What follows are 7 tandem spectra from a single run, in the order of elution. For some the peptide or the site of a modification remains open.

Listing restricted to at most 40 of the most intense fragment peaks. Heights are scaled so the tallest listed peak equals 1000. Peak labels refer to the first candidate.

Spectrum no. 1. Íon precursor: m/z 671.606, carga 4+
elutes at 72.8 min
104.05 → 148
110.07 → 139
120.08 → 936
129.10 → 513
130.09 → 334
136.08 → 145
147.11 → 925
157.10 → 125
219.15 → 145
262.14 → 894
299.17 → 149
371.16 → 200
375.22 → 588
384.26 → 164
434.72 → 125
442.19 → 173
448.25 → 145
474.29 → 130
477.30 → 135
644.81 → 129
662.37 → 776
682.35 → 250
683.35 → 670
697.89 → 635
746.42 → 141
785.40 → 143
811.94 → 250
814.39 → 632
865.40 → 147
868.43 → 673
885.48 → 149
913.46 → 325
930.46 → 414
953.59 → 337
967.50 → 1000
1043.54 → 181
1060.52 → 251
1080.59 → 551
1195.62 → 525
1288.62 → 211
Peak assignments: 104.05 -> immonium M, 110.07 -> immonium H, 120.08 -> immonium F, 129.10 -> y(1)-H2O, 130.09 -> y(1)-NH3, 147.11 -> y(1), 157.10 -> internal-GV, 371.16 -> internal-PSAD, 442.19 -> internal-PSADA, 477.30 -> b(10)^2, 644.81 -> y(11)^2, 662.37 -> b(14)^2, 683.35 -> y(6), 697.89 -> b(15)^2, 746.42 -> b(16)^2, 811.94 -> b(17)^2, 814.39 -> y(7), 865.40 -> y(16)^2, 885.48 -> b(18)^2, 913.46 -> y(8), 953.59 -> b(10), 1060.52 -> y(9), 1195.62 -> b(24)-NH3^2, 1288.62 -> y(11)
Proposed sequence: GGAKRVIISAPSADAPMFVMGVNHEK via the M+1 peak
Match confidence: 0.90
PTMs: none
Theoretical neutral mass: 2681.3782 Da
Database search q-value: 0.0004
Precursor neutral mass: 2682.395 Da (M+1 peak)

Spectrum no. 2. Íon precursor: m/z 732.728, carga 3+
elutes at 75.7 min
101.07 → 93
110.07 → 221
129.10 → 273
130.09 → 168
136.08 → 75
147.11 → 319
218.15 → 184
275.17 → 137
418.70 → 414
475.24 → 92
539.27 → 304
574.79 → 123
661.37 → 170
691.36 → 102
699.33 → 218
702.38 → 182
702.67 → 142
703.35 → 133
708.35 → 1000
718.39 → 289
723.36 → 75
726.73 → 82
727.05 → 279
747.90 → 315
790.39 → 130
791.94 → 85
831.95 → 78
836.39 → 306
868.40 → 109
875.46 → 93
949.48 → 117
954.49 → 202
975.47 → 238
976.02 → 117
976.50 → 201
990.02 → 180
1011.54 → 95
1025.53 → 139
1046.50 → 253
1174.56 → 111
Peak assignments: none made
Proposed sequence: unknown
Precursor neutral mass: 2195.162 Da

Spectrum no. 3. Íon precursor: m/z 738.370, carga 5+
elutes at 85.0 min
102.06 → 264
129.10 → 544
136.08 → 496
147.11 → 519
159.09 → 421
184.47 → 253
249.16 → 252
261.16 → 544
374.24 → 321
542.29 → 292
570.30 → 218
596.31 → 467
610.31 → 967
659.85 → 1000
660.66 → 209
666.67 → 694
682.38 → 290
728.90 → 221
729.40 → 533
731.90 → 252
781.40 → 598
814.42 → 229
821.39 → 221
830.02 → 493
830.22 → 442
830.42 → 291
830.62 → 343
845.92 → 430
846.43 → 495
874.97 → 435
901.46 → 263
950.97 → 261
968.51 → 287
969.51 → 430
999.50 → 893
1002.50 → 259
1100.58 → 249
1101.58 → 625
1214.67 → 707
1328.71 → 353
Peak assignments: 102.06 -> immonium E, 129.10 -> y(1)-H2O, 136.08 -> immonium Y, 147.11 -> y(1), 159.09 -> immonium W, 570.30 -> y(5), 610.31 -> b(12)^2, 659.85 -> b(13)^2, 666.67 -> y(18)^3, 781.40 -> b(15)^2, 814.42 -> y(14)^2, 845.92 -> b(16)^2, 846.43 -> b(16)^2 isotope, 950.97 -> y(17)^2, 999.50 -> y(18)^2
Proposed sequence: SGARVDHQTGPIVWGEPGTN[Deamidated]GQHAFYQLIHQGTK
Match confidence: 0.55
Lower-ranked matches: something unlisted, 0.45
Precursor neutral mass: 3686.814 Da

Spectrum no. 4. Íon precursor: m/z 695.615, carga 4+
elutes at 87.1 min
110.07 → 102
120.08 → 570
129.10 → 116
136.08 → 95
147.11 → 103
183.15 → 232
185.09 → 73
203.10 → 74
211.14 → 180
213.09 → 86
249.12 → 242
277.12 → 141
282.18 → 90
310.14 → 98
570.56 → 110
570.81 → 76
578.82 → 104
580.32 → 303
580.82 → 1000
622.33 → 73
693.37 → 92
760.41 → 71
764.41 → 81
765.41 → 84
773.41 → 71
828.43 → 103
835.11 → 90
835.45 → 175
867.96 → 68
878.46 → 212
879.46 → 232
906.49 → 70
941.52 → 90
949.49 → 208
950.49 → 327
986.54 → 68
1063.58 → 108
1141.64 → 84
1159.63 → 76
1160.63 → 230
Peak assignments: 110.07 -> immonium H, 120.08 -> immonium F, 129.10 -> y(1)-H2O, 147.11 -> y(1), 249.12 -> a(2), 277.12 -> b(2), 773.41 -> y(21)^3, 828.43 -> y(8), 835.11 -> y(23)^3, 835.45 -> y(23)^3 isotope, 867.96 -> y(16)^2, 878.46 -> b(24)^3, 941.52 -> y(9), 1141.64 -> y(11), 1159.63 -> y(21)^2
Proposed sequence: FENAFLSHVISQHQSLLGNIRSD[Dehydrated]GK
Match confidence: 0.30
Lower-ranked matches: FENAFLSHVISQHQSLLGNIRS[Dehydrated]DGK, 0.10; something unlisted, 0.60
The doubt is over which residue is modified.
Precursor neutral mass: 2778.431 Da

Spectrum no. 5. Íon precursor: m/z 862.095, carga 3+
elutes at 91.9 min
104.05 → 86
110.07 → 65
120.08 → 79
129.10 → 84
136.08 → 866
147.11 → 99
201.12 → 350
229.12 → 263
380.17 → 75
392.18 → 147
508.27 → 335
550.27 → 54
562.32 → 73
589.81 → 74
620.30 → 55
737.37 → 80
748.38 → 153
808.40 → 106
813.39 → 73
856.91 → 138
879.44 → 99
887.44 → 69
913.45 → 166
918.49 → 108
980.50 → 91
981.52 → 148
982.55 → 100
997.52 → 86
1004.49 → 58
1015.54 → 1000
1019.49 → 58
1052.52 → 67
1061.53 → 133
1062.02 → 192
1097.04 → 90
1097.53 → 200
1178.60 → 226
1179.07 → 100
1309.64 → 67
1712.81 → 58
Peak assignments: 104.05 -> immonium M, 129.10 -> y(1)-H2O, 136.08 -> immonium Y, 147.11 -> y(1), 201.12 -> a(2), 229.12 -> b(2), 392.18 -> b(3), 508.27 -> y(9)^2, 562.32 -> y(4), 589.81 -> y(10)^2, 748.38 -> y(6), 813.39 -> y(15)^2, 856.91 -> y(16)^2, 913.45 -> y(17)^2, 918.49 -> y(8), 997.52 -> y(9)-H2O, 1004.49 -> y(19)^2, 1015.54 -> y(9), 1052.52 -> y(20)-H2O^2, 1061.53 -> y(20)^2, 1062.02 -> y(20)^2 isotope, 1097.04 -> y(21)^2, 1178.60 -> y(10), 1309.64 -> y(11), 1712.81 -> y(16)
Proposed sequence: DLYANT[Dehydrated]VLSGGTTMYPGIADRMQK
Match confidence: 0.45
Lower-ranked matches: DLYANT[Dehydrated]VLSGGTTMYPGLADRMQK, 0.45
These differ only by I and L, which have the same mass.
Precursor neutral mass: 2583.263 Da

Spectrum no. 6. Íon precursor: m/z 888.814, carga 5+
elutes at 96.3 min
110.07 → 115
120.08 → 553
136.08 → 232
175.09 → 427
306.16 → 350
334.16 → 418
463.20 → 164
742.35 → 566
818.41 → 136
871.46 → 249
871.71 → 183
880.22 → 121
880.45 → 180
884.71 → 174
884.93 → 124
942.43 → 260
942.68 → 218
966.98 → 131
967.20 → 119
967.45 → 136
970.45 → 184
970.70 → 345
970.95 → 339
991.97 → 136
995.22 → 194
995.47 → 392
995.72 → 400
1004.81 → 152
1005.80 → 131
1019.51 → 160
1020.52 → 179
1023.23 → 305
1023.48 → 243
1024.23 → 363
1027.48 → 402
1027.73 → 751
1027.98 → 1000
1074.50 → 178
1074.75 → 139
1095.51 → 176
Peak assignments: 110.07 -> immonium H, 120.08 -> immonium F, 136.08 -> immonium Y, 306.16 -> a(2), 334.16 -> b(2), 463.20 -> b(3), 1004.81 -> y(27)^3
Proposed sequence: FWEVISDEHGIDPTGSYHGDSDLQLERIN[Deamidated]VYYNEAAGNK
Match confidence: 0.20
Lower-ranked matches: FWEVISDEHGIDPTGSYHGDSDLQLERINVYYN[Deamidated]EAAGNK, 0.10; FWEVISDEHGIDPTGSYHGDSDLQLERINVYYNEAAGN[Deamidated]K, 0.10; something unlisted, 0.60
The doubt is over which residue is modified.
Precursor neutral mass: 4439.034 Da

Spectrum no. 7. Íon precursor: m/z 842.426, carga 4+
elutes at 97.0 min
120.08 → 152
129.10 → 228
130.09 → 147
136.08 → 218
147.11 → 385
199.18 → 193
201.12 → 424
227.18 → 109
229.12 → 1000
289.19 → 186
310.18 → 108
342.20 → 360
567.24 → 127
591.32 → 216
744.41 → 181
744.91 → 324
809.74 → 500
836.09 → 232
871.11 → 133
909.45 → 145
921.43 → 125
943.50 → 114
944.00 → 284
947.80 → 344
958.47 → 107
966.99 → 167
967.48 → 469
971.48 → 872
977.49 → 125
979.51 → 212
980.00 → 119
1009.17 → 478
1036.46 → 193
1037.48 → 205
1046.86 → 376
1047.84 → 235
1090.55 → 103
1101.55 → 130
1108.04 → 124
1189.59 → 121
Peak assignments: 120.08 -> immonium F, 129.10 -> y(1)-H2O, 130.09 -> y(1)-NH3, 136.08 -> immonium Y, 147.11 -> y(1), 199.18 -> internal-II-CO, 201.12 -> a(2), 227.18 -> internal-II, 229.12 -> b(2), 289.19 -> y(3), 342.20 -> b(3), 871.11 -> y(24)^3, 909.45 -> y(25)^3, 947.80 -> y(26)^3, 971.48 -> y(27)^3, 977.49 -> y(18)^2, 1009.17 -> y(28)^3, 1037.48 -> b(10)-H2O, 1046.86 -> y(29)^3
Proposed sequence: VEIIAN[Deamidated]DQGNRTTPSYVAFTDTERLIGDAAK
Match confidence: 0.35
Lower-ranked matches: VEIIANDQGN[Deamidated]RTTPSYVAFTDTERLIGDAAK, 0.35; something unlisted, 0.30
The doubt is over which residue is modified.
Precursor neutral mass: 3365.675 Da

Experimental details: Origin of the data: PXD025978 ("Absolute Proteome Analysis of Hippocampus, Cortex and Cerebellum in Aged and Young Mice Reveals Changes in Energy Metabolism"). organism=Mus musculus. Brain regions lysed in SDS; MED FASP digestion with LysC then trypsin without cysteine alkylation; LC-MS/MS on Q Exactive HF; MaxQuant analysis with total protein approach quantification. Recorded for this sample: strain: C57BL/10J; extract: SDS lysate, MED FASP LysC and trypsin digest. The proteins were cleaved with trypsin. The instrument in this experiment was Q Exactive HF; ions were fragmented by HCD.